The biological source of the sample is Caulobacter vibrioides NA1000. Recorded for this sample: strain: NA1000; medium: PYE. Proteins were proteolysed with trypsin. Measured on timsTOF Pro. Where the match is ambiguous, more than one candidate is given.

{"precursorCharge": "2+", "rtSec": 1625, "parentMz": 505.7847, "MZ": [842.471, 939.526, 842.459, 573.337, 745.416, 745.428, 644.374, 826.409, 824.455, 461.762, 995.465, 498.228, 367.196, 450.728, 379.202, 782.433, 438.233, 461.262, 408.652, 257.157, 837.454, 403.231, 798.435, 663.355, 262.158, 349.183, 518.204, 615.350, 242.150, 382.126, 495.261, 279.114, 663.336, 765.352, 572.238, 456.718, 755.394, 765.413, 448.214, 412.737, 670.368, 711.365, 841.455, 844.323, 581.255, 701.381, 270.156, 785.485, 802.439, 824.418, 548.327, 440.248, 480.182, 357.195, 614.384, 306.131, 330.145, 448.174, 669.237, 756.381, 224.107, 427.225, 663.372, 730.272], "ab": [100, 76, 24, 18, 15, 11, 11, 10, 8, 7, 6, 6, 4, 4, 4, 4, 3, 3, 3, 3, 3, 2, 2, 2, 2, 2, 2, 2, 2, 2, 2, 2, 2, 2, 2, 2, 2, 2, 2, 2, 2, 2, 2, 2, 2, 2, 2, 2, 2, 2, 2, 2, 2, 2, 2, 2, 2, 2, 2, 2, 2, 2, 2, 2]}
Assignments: 403.231 -> y3 +LDR, 573.337 -> y5 +GI, 644.374 -> y6 +A, 745.416 -> y7 +T, 842.471 -> y8 +P, 939.526 -> y9 +P, 367.196 -> b4, 438.233 -> b5 +A, 495.261 -> b6 +G, 824.455 -> y8-H2O, 412.737 -> y8-H2O++, 461.262 -> y9-H2O++, 461.762 -> y9-NH3++, 349.183 -> b4-H2O, 242.150 -> internal-AGI, 440.248 -> internal-PTAGI
Match: APPTAGILDR (99%)
PTMs: none; Precursor mass error: -0.8 ppm; Explained intensity: 64%; Taxon: Caulobacter vibrioides; Residues whose order the peaks leave open: L8-R10